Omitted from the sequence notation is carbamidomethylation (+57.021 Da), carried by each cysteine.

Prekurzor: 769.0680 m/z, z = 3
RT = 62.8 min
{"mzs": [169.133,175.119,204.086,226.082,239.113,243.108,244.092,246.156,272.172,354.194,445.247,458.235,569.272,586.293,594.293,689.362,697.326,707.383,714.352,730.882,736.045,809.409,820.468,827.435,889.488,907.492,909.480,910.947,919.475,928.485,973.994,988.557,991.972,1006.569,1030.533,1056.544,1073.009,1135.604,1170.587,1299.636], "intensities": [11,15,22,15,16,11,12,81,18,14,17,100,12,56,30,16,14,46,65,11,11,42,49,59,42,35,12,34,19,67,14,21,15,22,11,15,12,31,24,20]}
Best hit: HTLQNLLSVENQTLQQPDAR
Assignment confidence: 99%
Runners-up: none
Modifications: none
Elemental formula: C97H161N31O34
Theoretical neutral mass: 2304.1822 Da
Error: -0.0 ppm
Explained intensity: 81%
Backbone bonds with an ion: 15 of 19
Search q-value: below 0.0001
Measured neutral mass: 2304.182 Da
Order not fixed by the main ion series: H1-T2, L3-N5, P17-D18
What each peak is:
175.119	y1
226.082	internal EN-H2O
239.113	b2
243.108	internal QN
244.092	internal EN
246.156	y2
354.194	b6 2+
445.247	b8-H2O 2+
458.235	y4
569.272	y5-NH3
586.293	y5
594.293	b5
689.362	b12 2+
697.326	y6-NH3
707.383	b6
714.352	y6
730.882	b13-H2O 2+
820.468	b7
827.435	y7
889.488	b8-H2O
907.492	b8
928.485	y8
988.557	b9-H2O
1006.569	b9
1030.533	b18 2+
1056.544	y9
1135.604	b10
1170.587	y10
1299.636	y11

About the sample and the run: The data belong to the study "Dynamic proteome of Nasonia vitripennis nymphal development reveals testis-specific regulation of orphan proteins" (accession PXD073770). The origin of the sample is Nasonia vitripennis. The proteins underwent trypsin digestion. Recorded on Q Exactive HF.